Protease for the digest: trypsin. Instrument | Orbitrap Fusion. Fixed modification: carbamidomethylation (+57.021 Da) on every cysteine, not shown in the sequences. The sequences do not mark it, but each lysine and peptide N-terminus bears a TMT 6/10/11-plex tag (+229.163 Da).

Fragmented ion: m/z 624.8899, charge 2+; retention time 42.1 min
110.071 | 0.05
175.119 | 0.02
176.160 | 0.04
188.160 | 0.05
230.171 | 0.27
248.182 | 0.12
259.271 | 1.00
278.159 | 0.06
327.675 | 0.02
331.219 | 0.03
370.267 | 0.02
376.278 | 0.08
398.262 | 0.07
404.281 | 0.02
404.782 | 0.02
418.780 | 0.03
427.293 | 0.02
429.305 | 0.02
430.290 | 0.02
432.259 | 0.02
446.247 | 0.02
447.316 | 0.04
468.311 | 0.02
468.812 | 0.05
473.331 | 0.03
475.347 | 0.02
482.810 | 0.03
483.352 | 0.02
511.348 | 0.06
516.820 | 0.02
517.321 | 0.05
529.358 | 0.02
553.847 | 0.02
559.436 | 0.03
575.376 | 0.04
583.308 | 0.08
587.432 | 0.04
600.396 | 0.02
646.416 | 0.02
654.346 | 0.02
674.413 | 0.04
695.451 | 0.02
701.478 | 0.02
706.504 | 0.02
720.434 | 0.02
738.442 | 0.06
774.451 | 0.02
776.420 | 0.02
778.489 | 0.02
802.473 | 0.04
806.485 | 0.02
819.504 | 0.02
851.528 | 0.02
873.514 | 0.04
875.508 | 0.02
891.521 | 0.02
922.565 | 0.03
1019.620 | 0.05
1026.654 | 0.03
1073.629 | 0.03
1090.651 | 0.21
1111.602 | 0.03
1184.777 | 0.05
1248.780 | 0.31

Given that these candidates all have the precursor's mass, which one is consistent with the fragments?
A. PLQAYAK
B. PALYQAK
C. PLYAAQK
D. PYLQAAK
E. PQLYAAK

The answer is B.

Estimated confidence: 99%
Peaks accounted for: y1 = 376.278, y2 = 447.316, y3 = 575.376, y4 = 738.442, y5 = 851.528, y6 = 922.565, b2 = 398.262, b3 = 511.348, b4 = 674.413, b5 = 802.473, b6 = 873.514, y2-H2O = 429.305, y2-NH3 = 430.290, y4-H2O = 720.434, a2 = 370.267, a3 = 483.352, a4 = 646.416, precursor = 1248.780, cleaved tag = 230.171